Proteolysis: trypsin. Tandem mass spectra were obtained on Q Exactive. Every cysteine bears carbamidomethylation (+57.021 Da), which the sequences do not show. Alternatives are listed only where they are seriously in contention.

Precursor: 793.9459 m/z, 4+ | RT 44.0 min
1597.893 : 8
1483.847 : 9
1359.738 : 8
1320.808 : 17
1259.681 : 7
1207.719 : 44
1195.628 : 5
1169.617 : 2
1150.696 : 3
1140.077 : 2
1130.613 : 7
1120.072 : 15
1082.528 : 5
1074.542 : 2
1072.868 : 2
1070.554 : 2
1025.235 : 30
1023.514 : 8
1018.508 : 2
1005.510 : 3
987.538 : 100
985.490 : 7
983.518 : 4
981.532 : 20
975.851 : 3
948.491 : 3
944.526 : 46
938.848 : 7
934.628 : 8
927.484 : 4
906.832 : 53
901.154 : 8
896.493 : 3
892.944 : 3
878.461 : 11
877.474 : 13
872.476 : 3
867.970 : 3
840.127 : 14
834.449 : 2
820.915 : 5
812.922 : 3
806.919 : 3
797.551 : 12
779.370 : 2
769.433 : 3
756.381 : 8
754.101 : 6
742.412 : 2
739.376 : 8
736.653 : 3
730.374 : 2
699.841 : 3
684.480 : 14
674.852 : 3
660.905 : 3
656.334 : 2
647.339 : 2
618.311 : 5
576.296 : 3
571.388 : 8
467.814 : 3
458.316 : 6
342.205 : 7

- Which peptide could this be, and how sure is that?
    VLELSLEEARQLGHNYIGSEHLLLGLLR (prob. 99%)

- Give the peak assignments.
  y4 at 458.316; y5 at 571.388; y6 at 684.480; y7 at 797.551; y8 at 934.628; y8^2+ at 467.814; y10 at 1150.696; y11 at 1207.719; y12 at 1320.808; y12^2+ at 660.905; y13 at 1483.847; y14 at 1597.893; y15^2+ at 867.970; y16^2+ at 896.493; y20^3+ at 754.101; y22^2+ at 1259.681; y22^3+ at 840.127; y24^2+ at 1359.738; y24^3+ at 906.832; y25^3+ at 944.526; y26^3+ at 987.538; y27^3+ at 1025.235; b3 at 342.205; b16^3+ at 618.311; b17^2+ at 983.518; b20^2+ at 1120.072